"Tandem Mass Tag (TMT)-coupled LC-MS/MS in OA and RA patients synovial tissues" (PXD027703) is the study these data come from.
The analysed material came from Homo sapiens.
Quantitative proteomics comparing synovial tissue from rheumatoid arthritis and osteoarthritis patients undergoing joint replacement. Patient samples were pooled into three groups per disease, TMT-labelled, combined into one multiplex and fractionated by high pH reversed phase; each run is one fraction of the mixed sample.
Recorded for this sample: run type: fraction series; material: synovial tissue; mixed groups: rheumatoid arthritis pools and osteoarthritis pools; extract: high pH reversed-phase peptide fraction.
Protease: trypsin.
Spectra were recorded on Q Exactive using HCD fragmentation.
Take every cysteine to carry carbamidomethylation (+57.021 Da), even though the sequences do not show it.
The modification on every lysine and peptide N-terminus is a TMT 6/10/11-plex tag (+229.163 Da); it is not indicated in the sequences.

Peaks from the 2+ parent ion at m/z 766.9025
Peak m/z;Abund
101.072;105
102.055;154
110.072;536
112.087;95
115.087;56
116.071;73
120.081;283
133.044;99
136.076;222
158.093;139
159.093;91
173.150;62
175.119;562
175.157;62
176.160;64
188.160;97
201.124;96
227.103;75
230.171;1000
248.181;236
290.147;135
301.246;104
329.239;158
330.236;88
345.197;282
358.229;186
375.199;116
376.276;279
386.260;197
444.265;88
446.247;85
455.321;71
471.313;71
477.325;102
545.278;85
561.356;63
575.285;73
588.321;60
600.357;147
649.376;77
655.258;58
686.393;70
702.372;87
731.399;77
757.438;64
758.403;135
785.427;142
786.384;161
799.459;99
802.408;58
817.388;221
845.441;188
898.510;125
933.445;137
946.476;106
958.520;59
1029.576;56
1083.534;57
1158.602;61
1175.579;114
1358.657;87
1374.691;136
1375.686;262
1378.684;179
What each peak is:
ion	m/z
y1 +R	175.119
y3 +AE	375.199
y5 +AE	575.285
y7 +NL	802.408
y8 +M	933.445
y10 +LE	1175.579
b1 +Q	358.229
b2 +L	471.313
b3 +E	600.357
b4 +M	731.399
b5 +N	845.441
b6 +L	958.520
b7 +A	1029.576
b8 +E	1158.602
y1-NH3	158.093
a1	330.236
Imm-Q	101.072
Imm-E	102.055
Imm-R-NH3	112.087
cleaved tag	230.171
Peptide: QLEMNLAEAER
Probability correct: 99%
Molecular formula: C61[13C]4H110N17[15N]O22S
Monoisotopic mass: 1531.7867 Da
Bond coverage: 9 of 10
From protein: Golgin subfamily B member 1 (GOLGB1, Q14789)
Location: 768-778
Taxon: Homo sapiens
Measured neutral mass: 1531.790 Da